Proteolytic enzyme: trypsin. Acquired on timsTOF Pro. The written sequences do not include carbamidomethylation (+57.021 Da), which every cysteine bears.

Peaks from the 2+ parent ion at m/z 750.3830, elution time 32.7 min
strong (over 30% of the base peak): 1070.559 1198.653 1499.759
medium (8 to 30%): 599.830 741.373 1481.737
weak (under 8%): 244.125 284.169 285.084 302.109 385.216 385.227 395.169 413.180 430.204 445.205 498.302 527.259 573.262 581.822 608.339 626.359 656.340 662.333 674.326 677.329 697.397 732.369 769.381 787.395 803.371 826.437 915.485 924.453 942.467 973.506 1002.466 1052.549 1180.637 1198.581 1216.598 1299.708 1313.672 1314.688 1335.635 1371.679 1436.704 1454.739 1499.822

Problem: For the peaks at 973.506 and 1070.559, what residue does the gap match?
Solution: A difference of 97.053 is observed; it matches proline (P), residue mass 97.053.

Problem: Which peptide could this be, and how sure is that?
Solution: WDKPFEAQLTHK - confident, 99%

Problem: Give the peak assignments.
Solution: y2 284.169; b2 302.109; y3 385.216; b3-NH3 413.180; b3 430.204; internal-PFEA 445.205; y4 498.302; b4 527.259; internal-PFEAQ 573.262; y10^2 599.830; y5 626.359; b5 674.326; b11^2 677.329; y6 697.397; prec-H2O^2 741.373; b6 803.371; y7 826.437; y8 973.506; b8 1002.466; y9-H2O 1052.549; y9 1070.559; y10-H2O 1180.637; b10-H2O 1198.581; y10 1198.653; b10 1216.598; y11 1313.672; b11-H2O 1335.635; prec 1499.759